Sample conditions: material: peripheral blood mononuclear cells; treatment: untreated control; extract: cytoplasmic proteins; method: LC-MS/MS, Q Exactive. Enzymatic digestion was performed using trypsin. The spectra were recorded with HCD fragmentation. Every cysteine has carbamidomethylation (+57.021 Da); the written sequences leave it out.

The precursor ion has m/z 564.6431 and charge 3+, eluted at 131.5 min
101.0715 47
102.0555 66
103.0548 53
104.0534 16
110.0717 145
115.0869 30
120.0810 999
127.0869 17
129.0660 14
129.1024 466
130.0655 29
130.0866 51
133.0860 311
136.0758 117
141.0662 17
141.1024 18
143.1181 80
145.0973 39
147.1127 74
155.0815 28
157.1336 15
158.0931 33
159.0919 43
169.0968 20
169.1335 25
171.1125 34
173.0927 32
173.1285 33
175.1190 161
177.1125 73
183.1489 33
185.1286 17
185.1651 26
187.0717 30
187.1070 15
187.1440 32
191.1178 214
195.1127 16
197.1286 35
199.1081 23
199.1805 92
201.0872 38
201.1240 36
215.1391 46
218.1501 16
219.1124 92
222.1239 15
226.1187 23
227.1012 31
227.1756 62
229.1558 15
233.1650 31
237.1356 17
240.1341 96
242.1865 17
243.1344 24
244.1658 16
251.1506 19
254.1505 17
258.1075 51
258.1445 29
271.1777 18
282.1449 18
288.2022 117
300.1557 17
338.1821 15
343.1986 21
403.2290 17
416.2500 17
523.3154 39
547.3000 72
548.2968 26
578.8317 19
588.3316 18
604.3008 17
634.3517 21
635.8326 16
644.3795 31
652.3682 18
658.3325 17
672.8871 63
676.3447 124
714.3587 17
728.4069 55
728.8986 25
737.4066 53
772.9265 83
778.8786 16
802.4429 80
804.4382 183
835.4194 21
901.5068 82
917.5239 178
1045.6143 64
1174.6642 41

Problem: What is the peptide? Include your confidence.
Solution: FAEGLEKLKECVLR
Match confidence: very strong
Next best: none found

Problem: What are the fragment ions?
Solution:
  120.0810 imm. F
  191.1178 a2+
  804.4382 y6+
  917.5239 y7+
  175.1190 y1+
  676.3447 y5+
  288.2022 y2+
  240.1341 int EK-H2O
  219.1124 b2+
  772.9265 y13++
  143.1181 int GL-CO
  547.3000 y4+
  102.0555 imm. E
  1045.6143 y8+
  672.8871 y11++
  728.4069 y12-H2O++
  737.4066 y12++
  258.1075 int AEG
  215.1391 int LE-CO
  1174.6642 y9+
  523.3154 y8++
  201.0872 int AE
  171.1125 int GL
  158.0931 y1-NH3+
  173.0927 int AE-CO
  644.3795 y10++
  187.0717 int EG
  258.1445 int EK
  728.8986 y12-NH3++
  243.1344 int LE
  578.8317 y9-H2O++
  282.1449 int EGL-H2O
  271.1777 y2-NH3+
  658.3325 y5-H2O+
  242.1865 int KL
  300.1557 int EGL

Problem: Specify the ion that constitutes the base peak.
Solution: m/z 120.0810 = imm. F; the immonium ion of phenylalanine.

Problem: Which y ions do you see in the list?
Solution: y1, y2, y4, y5, y6, y7, y8, y9, y10, y11, y12 and y13.